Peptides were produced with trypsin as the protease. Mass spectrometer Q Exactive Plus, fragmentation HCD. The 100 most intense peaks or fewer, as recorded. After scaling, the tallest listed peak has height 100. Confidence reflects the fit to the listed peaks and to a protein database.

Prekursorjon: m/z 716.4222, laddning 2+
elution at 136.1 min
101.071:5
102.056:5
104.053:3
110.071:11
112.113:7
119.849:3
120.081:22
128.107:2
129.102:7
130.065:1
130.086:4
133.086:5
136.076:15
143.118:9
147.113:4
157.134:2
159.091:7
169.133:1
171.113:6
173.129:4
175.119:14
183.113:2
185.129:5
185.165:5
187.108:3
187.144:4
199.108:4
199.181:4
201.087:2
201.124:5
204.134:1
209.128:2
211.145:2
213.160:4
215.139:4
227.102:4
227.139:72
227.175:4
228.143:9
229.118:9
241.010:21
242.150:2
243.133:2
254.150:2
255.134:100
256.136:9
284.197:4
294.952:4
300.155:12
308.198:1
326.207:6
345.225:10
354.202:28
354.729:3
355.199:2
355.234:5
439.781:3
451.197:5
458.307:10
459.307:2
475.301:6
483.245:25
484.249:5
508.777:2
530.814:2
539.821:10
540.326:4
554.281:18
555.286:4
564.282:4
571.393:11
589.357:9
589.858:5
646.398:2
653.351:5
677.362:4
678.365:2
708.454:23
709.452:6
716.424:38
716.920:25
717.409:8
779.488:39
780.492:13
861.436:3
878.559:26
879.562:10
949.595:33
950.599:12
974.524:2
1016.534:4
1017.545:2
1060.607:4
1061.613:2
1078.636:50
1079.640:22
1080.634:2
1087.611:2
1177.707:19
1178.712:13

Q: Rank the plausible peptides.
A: [+26.0157]-DLVEAVAHILGIR
Confidence in the match: 85%

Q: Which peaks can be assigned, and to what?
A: 102.056 [immonium E], 110.071 [immonium H], 143.118 [AV-CO internal], 171.113 [AV internal], 175.119 [y1], 185.165 [LV-CO internal], 199.181 [IL-CO internal], 201.087 [EA internal], 201.124 [VE-CO internal], 213.160 [LV internal], 227.139 [a2], 227.175 [IL internal], 228.143 [a2 isotope], 229.118 [VE internal], 242.150 [AVA internal], 255.134 [b2], 256.136 [b2 isotope], 284.197 [ILG internal], 300.155 [VEA internal], 326.207 [a3], 345.225 [y3], 354.202 [b3], 354.729 [y6^2+], 439.781 [y8^2+], 458.307 [y4], 459.307 [y4 isotope], 475.301 [y9^2+], 483.245 [b4], 484.249 [b4 isotope], 530.814 [y10-H2O^2+], 539.821 [y10^2+], 540.326 [y10^2+ isotope], 554.281 [b5], 555.286 [b5 isotope], 571.393 [y5], 589.357 [y11^2+], 589.858 [y11^2+ isotope], 653.351 [b6], 708.454 [y6], 709.452 [y6 isotope], 716.424 [prec^2+], 716.920 [prec^2+ isotope], 779.488 [y7], 780.492 [y7 isotope], 878.559 [y8], 879.562 [y8 isotope], 949.595 [y9], 950.599 [y9 isotope], 974.524 [b9], 1078.636 [y10], 1079.640 [y10 isotope], 1080.634 [y10 2nd isotope], 1087.611 [b10], 1177.707 [y11], 1178.712 [y11 isotope]

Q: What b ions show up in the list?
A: b2, b3, b4, b5, b6, b9 and b10.

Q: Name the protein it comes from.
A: Fatty acid synthase (FASN, P49327), residues 2126 to 2138.